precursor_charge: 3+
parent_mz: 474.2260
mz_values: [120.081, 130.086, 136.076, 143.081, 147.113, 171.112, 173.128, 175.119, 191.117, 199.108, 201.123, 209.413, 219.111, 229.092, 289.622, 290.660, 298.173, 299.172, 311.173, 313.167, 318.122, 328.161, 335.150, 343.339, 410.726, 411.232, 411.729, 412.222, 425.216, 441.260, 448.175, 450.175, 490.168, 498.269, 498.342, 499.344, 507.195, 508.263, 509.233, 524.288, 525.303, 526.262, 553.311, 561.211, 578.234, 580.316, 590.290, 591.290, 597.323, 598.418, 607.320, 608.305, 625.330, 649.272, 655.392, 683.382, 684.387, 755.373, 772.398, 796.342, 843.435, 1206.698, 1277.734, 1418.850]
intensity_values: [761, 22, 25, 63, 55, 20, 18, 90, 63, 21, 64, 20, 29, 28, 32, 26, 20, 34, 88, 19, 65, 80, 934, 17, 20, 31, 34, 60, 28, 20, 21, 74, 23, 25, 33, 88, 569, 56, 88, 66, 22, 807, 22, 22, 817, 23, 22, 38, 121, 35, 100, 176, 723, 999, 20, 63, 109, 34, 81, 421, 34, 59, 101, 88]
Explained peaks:
* 175.119 = y1 +R
* 335.150 = y2 +C(+57.02)
* 450.175 = y3 +D
* 507.195 = y4 +G
* 578.234 = y5 +A
* 289.622 = y5 2+
* 649.272 = y6 +A
* 796.342 = y7 +F
* 199.108 = b2 +TP
* 298.173 = b3 +V
* 412.222 = b4 +N
* 526.262 = b5 +N
* 625.330 = b6 +V
* 772.398 = b7 +F
* 843.435 = b8 +A
* 318.122 = y2-NH3
* 490.168 = y4-NH3
* 561.211 = y5-NH3
* 509.233 = b5-NH3
* 607.320 = b6-H2O
* 608.305 = b6-NH3
* 755.373 = b7-NH3
* 171.112 = a2
* 498.269 = a5
* 143.081 = int(AA)
* 191.117 = int(FA-CO)
* 219.111 = int(FA)
* 229.092 = int(NN)
* 311.173 = int(PVN)
* 328.161 = int(VNN)
* 425.216 = int(PVNN)
* 120.081 = imm F
Top hit: TPVNNVFAAGDC(+57.02)R - 0.99
Elemental formula: C59H93N19O20S
Calculated mass: 1419.6565 Da
Intensity explained: 84%
Cleavages seen: 11 of 12
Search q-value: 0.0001
Protein's organism: Trichoplusia ni
Precursor neutral mass: 1419.656 Da
Residues the ladder does not order: T1-P2

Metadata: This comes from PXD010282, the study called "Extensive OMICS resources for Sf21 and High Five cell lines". Organisms in this study: Spodoptera frugiperda and Trichoplusia ni. Peptides were produced with trypsin as the protease. Peaks come from MaxQuant's processed lists, in which most multiply charged fragments are given as 1+.